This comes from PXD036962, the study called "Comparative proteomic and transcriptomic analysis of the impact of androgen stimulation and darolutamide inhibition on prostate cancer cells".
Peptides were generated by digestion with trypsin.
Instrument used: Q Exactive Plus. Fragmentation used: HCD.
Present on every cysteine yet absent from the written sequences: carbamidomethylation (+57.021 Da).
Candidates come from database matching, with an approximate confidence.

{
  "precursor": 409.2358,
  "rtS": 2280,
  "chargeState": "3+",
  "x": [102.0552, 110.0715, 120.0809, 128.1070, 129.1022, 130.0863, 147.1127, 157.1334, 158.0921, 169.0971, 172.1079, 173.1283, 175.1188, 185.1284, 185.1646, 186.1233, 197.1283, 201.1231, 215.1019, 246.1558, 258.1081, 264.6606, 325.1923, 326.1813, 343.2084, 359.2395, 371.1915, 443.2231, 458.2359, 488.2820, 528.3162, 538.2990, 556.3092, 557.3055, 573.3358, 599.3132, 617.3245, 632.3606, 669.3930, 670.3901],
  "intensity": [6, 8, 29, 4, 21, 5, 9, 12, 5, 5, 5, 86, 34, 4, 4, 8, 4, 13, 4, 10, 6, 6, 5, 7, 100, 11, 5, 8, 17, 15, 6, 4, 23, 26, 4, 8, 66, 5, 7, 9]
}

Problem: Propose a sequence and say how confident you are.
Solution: GKEGAIIVDPAR
Match probability: 0.99

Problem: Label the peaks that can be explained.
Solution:
mz,ion
102.06,immonium E
157.13,internal-AI-CO
158.09,y1-NH3
169.10,b2-NH3
172.11,y3++
175.12,y1
185.13,internal-AI
186.12,b2
215.10,internal-VD
246.16,y2
258.11,internal-EGA
326.18,y3-NH3
343.21,y3
371.19,internal-EGAI
443.22,b5
458.24,y4
528.32,a6
538.30,b6-H2O
556.31,b6
557.31,y5
669.39,b7
670.39,y6

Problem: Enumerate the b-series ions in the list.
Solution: b2, b5, b6 and b7.

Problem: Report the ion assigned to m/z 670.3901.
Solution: m/z 670.3901 represents y6, namely the last 6 residues (IVDPAR), charge 1+.